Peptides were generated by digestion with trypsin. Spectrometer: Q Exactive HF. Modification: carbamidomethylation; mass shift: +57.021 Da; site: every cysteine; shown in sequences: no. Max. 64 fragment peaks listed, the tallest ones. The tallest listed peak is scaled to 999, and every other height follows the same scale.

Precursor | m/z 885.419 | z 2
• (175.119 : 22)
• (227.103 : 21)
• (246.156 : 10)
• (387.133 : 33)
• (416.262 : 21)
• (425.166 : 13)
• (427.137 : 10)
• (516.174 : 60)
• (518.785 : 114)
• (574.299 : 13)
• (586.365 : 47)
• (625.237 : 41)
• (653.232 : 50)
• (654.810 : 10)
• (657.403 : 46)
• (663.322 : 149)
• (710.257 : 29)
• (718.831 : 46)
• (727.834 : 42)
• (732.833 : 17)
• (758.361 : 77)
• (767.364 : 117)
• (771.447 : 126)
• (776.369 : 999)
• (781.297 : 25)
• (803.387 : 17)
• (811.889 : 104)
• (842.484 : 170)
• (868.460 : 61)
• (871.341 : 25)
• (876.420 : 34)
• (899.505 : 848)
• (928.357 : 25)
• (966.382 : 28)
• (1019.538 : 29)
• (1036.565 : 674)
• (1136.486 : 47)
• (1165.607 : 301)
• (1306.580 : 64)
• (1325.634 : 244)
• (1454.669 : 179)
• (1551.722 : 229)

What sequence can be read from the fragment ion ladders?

At charge 2+, a precursor m/z of 885.419 gives a neutral mass of 1768.823 Da.

With water plus a proton (19.018) as the starting point, the y ladder from the C-terminus reads:
y1 175.119: +156.101 = R
y2 246.156: +71.037 = A
y4 416.262: +170.106 = possibly A + V, or G + L/I (order not shown)
y6 586.365: +170.103 = possibly A + V, or G + L/I (order not shown)
y7 657.403: +71.038 = A
y8 771.447: +114.044 = N
y9 842.484: +71.037 = A
y10 899.505: +57.021 = G
y11 1036.565: +137.060 = H
y12 1165.607: +129.042 = E
y13 1325.634: +160.027 = C(+57.02)
y14 1454.669: +129.035 = E
y15 1551.722: +97.053 = P
Between the last y ion and the whole peptide (MH+): 218.11 = possibly A + F (order not shown)

b-ion ladder, read starting at the N-terminus, from a single proton (1.007):
b? 871.341: +870.334 = a gap, left open
b? 928.357: +57.016 = G

Result: <218.11>PECEHGANA<170.103><170.106>AR, incomplete where a mass is shown.

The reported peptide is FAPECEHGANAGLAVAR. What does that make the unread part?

The gap of 218.11 is FA, calculated 218.106.
The gap of 170.103 is GL, calculated 170.106.
The gap of 170.106 is AV, calculated 170.106.
The peptide's calculated mass is 1768.832 Da.

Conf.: 99%
Explained peaks:
| m/z | ion |
|---|---|
| 175.119 | y_1 |
| 227.103 | PE internal |
| 246.156 | y_2 |
| 387.133 | PEC internal |
| 416.262 | y_4 |
| 427.137 | CEH internal |
| 516.174 | PECE internal |
| 518.785 | y_11++ |
| 574.299 | y_12-H2O++ |
| 586.365 | y_6 |
| 653.232 | PECEH internal |
| 654.810 | y_13-NH3++ |
| 657.403 | y_7 |
| 663.322 | y_13++ |
| 710.257 | PECEHG internal |
| 718.831 | y_14-H2O++ |
| 767.364 | y_15-H2O++ |
| 771.447 | y_8 |
| 776.369 | y_15++ |
| 811.889 | y_16++ |
| 842.484 | y_9 |
| 871.341 | b_7 |
| 876.420 | parent-H2O++ |
| 899.505 | y_10 |
| 928.357 | b_8 |
| 1019.538 | y_11-NH3 |
| 1036.565 | y_11 |
| 1165.607 | y_12 |
| 1325.634 | y_13 |
| 1454.669 | y_14 |
| 1551.722 | y_15 |